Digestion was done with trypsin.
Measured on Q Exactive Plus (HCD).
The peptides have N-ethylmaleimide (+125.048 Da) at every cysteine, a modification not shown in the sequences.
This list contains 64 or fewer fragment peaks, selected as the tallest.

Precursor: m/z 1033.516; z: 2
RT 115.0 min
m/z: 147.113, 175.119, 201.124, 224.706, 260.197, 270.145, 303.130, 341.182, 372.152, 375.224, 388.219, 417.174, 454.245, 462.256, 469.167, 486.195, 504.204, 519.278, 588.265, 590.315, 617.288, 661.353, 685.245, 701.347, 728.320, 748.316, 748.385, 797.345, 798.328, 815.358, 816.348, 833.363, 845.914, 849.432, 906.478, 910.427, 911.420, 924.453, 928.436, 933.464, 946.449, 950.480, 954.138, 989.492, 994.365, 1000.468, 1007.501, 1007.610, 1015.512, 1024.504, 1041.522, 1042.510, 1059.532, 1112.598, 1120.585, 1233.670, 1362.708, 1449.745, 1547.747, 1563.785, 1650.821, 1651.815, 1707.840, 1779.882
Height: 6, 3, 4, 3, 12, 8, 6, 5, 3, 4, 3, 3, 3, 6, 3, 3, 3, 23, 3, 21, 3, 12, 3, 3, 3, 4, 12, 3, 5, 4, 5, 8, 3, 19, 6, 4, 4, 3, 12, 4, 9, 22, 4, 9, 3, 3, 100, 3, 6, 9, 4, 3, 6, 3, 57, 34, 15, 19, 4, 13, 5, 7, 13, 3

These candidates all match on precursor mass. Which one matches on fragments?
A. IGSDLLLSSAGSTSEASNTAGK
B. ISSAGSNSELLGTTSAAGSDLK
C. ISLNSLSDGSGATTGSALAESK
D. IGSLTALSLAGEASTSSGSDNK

Option B.

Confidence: firm
Ions assigned: {"147.113": "y1", "201.124": "b2", "260.197": "y2", "270.145": "b3-H2O", "303.130": "int. SSAG", "341.182": "b4-H2O", "375.224": "y3", "462.256": "y4", "519.278": "y5", "590.315": "y6", "617.288": "b7", "661.353": "y7", "748.385": "y8", "815.358": "b9-H2O", "833.363": "b9", "845.914": "y18-NH3 2+", "849.432": "y9", "924.453": "y20-H2O 2+", "928.436": "b10-H2O", "933.464": "y20 2+", "946.449": "b10", "950.480": "y10", "989.492": "y11-H2O", "1007.501": "y11", "1024.504": "p-H2O 2+", "1041.522": "b11-H2O", "1042.510": "b11-NH3", "1059.532": "b11", "1120.585": "y12", "1233.670": "y13", "1362.708": "y14", "1449.745": "y15", "1547.747": "b17", "1563.785": "y16", "1650.821": "y17", "1651.815": "y17 13C", "1707.840": "y18"}